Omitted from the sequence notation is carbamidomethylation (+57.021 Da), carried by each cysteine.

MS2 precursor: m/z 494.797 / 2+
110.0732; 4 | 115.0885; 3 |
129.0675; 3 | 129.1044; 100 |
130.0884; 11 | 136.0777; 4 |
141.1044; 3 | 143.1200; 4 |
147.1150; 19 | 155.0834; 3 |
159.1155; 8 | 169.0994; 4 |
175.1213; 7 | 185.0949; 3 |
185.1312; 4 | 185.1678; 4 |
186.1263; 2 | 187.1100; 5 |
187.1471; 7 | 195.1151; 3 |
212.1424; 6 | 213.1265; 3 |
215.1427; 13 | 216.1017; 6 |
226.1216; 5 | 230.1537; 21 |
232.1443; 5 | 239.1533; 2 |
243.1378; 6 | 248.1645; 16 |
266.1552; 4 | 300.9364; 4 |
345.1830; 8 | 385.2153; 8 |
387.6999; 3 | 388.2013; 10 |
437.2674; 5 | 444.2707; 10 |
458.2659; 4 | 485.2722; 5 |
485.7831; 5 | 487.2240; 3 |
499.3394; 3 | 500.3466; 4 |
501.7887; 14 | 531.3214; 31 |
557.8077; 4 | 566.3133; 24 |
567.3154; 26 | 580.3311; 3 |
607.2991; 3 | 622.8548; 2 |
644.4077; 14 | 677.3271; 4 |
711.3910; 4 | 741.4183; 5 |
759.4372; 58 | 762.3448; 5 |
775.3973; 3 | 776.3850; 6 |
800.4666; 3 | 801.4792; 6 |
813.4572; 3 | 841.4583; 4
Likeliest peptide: TKDLPSVTK
Conf.: near certain
Elemental formula: C43H77N11O15; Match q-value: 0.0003; Organism: Brochothrix thermosphacta; Neutral mass: 987.579 Da; Order not fixed by the main ion series: P5-V7
Fragment matches:
110.0732; 4 n/a | 115.0885; 3 n/a |
129.0675; 3 n/a | 129.1044; 100 y(1)-H2O |
130.0884; 11 y(1)-NH3 | 136.0777; 4 n/a |
141.1044; 3 n/a | 143.1200; 4 n/a |
147.1150; 19 y(1) | 155.0834; 3 n/a |
159.1155; 8 n/a | 169.0994; 4 n/a |
175.1213; 7 n/a | 185.0949; 3 n/a |
185.1312; 4 n/a | 185.1678; 4 n/a |
186.1263; 2 n/a | 187.1100; 5 n/a |
187.1471; 7 n/a | 195.1151; 3 n/a |
212.1424; 6 b(2)-H2O | 213.1265; 3 b(2)-NH3 |
215.1427; 13 n/a | 216.1017; 6 n/a |
226.1216; 5 n/a | 230.1537; 21 b(2) |
232.1443; 5 n/a | 239.1533; 2 n/a |
243.1378; 6 n/a | 248.1645; 16 y(2) |
266.1552; 4 n/a | 300.9364; 4 n/a |
345.1830; 8 b(3) | 385.2153; 8 internal PSVT |
387.6999; 3 n/a | 388.2013; 10 n/a |
437.2674; 5 n/a | 444.2707; 10 y(8)++ |
458.2659; 4 b(4) | 485.2722; 5 n/a |
485.7831; 5 n/a | 487.2240; 3 n/a |
499.3394; 3 n/a | 500.3466; 4 n/a |
501.7887; 14 n/a | 531.3214; 31 y(5) |
557.8077; 4 n/a | 566.3133; 24 n/a |
567.3154; 26 n/a | 580.3311; 3 n/a |
607.2991; 3 n/a | 622.8548; 2 n/a |
644.4077; 14 y(6) | 677.3271; 4 n/a |
711.3910; 4 n/a | 741.4183; 5 b(7) |
759.4372; 58 y(7) | 762.3448; 5 n/a |
775.3973; 3 n/a | 776.3850; 6 n/a |
800.4666; 3 n/a | 801.4792; 6 n/a |
813.4572; 3 n/a | 841.4583; 4 n/a

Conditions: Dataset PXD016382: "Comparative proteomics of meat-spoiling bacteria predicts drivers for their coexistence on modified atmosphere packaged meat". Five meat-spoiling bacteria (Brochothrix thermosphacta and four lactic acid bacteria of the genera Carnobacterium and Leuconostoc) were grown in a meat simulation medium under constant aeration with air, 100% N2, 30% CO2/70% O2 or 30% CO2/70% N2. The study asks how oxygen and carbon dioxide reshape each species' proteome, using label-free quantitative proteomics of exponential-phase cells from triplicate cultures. Digestion of the proteins employed trypsin. MS instrument: Q Exactive HF-X | fragmentation: HCD.